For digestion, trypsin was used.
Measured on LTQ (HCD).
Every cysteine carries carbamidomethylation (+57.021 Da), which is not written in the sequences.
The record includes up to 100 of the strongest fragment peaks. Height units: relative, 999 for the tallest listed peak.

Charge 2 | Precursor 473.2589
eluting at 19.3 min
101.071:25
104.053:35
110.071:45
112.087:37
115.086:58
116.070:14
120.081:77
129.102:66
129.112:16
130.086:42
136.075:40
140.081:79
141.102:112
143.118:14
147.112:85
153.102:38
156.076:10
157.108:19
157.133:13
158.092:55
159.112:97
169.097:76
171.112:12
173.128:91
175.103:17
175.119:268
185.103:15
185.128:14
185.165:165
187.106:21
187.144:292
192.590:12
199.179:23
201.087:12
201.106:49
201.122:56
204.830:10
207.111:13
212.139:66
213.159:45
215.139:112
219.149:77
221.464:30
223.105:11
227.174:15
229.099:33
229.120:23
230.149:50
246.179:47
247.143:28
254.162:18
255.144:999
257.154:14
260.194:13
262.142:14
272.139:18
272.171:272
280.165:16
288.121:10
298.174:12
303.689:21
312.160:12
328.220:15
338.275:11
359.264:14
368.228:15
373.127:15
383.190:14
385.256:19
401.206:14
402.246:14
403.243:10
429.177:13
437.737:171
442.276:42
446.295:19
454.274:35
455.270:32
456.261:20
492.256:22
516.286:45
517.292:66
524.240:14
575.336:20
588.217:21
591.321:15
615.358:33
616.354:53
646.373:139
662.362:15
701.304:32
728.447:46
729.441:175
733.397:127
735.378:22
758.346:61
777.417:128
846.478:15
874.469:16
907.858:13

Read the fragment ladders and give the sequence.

Given a precursor m/z of 473.2589 and a charge of 2+, the neutral mass equals 944.503 Da.

With water plus a proton (19.018) as the starting point, the y ladder from the C-terminus reads:
y1 147.112: +128.094 = K
y2 246.179: +99.067 = V
y3 359.264: +113.085 = L/I
y4 446.295: +87.031 = S
y5 575.336: +129.041 = E
y6 646.373: +71.037 = A
y7 777.417: +131.044 = M
y8 874.469: +97.052 = P
Subtract the last y ion from the whole peptide (MH+): 71.04 = A

The assignment is APMAESLVK, and calculation gives its mass as 944.500 Da. The masses do not tell L from I, so that choice is not read from the ladders.

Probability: 0.99
Annotated peaks:
437.737  y8 2+
646.373  y6
777.417  y7
141.102  a2
215.139  y4-NH3 2+
147.112  y1
169.097  b2
129.102  y1-H2O
246.179  y2
130.086  y1-NH3
104.053  immonium M
575.336  y5
446.295  y4
272.139  a3
874.469  y8
359.264  y3